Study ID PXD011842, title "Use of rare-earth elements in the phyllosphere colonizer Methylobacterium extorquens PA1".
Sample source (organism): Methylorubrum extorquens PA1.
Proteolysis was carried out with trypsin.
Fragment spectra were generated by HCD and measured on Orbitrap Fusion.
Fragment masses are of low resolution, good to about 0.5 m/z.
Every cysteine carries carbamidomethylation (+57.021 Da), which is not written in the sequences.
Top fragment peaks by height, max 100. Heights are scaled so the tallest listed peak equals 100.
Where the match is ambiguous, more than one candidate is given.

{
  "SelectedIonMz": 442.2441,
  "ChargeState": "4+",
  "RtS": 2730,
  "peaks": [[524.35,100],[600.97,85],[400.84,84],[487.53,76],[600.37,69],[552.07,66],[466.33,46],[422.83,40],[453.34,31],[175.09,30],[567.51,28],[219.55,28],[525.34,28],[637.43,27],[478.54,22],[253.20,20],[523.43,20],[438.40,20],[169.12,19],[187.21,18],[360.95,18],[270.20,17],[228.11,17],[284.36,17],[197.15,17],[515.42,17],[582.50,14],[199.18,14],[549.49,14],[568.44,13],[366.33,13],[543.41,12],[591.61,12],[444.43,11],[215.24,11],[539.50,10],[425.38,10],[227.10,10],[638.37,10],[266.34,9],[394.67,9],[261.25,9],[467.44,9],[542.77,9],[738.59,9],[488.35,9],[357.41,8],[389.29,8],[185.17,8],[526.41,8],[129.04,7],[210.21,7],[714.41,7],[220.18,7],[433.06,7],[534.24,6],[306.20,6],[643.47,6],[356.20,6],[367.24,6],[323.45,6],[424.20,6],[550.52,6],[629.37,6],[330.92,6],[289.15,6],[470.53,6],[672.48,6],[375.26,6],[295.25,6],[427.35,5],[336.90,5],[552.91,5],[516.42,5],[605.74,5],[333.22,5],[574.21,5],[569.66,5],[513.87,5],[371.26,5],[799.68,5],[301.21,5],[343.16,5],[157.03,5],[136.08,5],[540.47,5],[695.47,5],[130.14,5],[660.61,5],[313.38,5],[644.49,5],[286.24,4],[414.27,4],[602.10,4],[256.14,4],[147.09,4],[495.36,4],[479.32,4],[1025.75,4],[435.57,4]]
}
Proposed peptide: LRPVTPEELAERAER
Match probability: 99%
Modified residues: none
Chemical formula: C75H128N24O25
Calculated monoisotopic mass: 1764.9482 Da
Bond coverage: 10 of 14
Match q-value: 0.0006
Species: Methylorubrum extorquens
Residues the ladder does not order: L1-R2, P3-V4, A10-E11, A13-E14
Peak identities: 175.09 y1, 253.20 b2-NH3, 266.34 y4²⁺, 270.20 b2, 284.36 b5²⁺, 286.24 y2-H2O, 366.33 y6²⁺, 375.26 y3, 400.84 y10³⁺, 422.83 y7²⁺, 466.33 b4, 467.44 b4 isotope, 487.53 y8²⁺, 552.07 y9²⁺, 567.51 b5, 568.44 b5 isotope, 600.37 y10²⁺, 714.41 y6-NH3